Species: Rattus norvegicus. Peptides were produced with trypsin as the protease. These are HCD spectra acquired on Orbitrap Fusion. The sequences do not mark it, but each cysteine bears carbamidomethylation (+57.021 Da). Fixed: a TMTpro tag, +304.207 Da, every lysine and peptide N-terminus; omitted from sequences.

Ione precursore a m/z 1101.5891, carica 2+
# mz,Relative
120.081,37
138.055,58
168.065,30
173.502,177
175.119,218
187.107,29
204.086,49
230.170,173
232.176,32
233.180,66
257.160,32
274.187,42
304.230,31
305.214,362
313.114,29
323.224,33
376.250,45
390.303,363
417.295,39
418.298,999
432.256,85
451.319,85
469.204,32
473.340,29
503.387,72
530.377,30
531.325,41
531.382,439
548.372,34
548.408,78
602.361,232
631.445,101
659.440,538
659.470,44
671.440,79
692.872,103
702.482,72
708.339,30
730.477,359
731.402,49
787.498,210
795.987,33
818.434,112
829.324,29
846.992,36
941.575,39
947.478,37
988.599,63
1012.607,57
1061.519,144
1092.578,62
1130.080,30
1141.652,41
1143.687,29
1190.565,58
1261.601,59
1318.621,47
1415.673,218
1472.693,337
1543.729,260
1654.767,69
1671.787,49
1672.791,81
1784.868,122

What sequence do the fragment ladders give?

The precursor m/z of 1101.5891 at charge 2+ translates to a neutral mass of 2201.164 Da.

In the y series, reading runs from the C-terminus and begins at water plus a proton (19.018):
y1 175.119: +156.101 = R
y2 274.187: +99.068 = V
y4 432.256: +158.069 = a gap that could be A + S, or G + T
y5 531.325: +99.069 = V
y6 602.361: +71.036 = A
y7 731.402: +129.041 = E
y8 818.434: +87.032 = S
y9 947.478: +129.044 = E
y10 1061.519: +114.041 = N
y11 1190.565: +129.046 = E
y12 1261.601: +71.036 = A
y13 1318.621: +57.020 = G
y14 1415.673: +97.052 = P
y15 1472.693: +57.020 = G
y16 1543.729: +71.036 = A
y17 1671.787: +128.058 = Q
y18 1784.868: +113.081 = L/I
Difference between MH+ and the last y ion: 417.30 = L/I with the terminal +304.21

Take a proton (1.007) as the start and read the b series from the N-terminus:
b1 418.298: +417.291 = L/I with the terminal +304.21
b2 531.382: +113.084 = L/I
b3 659.440: +128.058 = Q
b4 730.477: +71.037 = A
b5 787.498: +57.021 = G
b7 941.575: +154.077 = a gap that could be G + P
b8 1012.607: +71.032 = A
b9 1141.652: +129.045 = E

Reading, N- to C-terminus: LLQAGPGAENESEAV[gap 158.069]VR (unresolved stretches are given as masses). Read L as L or I.

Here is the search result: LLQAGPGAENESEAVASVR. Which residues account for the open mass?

158.069 = AS (calculated 158.069)
The whole peptide comes to 2201.161 Da, against 2201.164 measured.

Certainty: 0.99
Fragment ions: y1 = 175.119; int. SV = 187.107; y2-NH3 = 257.160; y2 = 274.187; intact tag = 305.214; a1 = 390.303; b1 = 418.298; y4 = 432.256; int. PGAEN = 469.204; a2 = 503.387; y5 = 531.325; b2 = 531.382; y6 = 602.361; a3 = 631.445; b3 = 659.440; a4 = 702.482; y14++ = 708.339; b4 = 730.477; y7 = 731.402; b5 = 787.498; y8 = 818.434; b7 = 941.575; y9 = 947.478; b8 = 1012.607; y10 = 1061.519; parent-H2O++ = 1092.578; b9 = 1141.652; y11 = 1190.565; y12 = 1261.601; y13 = 1318.621; y14 = 1415.673; y15 = 1472.693; y16 = 1543.729; y17-NH3 = 1654.767; y17 = 1671.787; y17 13C = 1672.791; y18 = 1784.868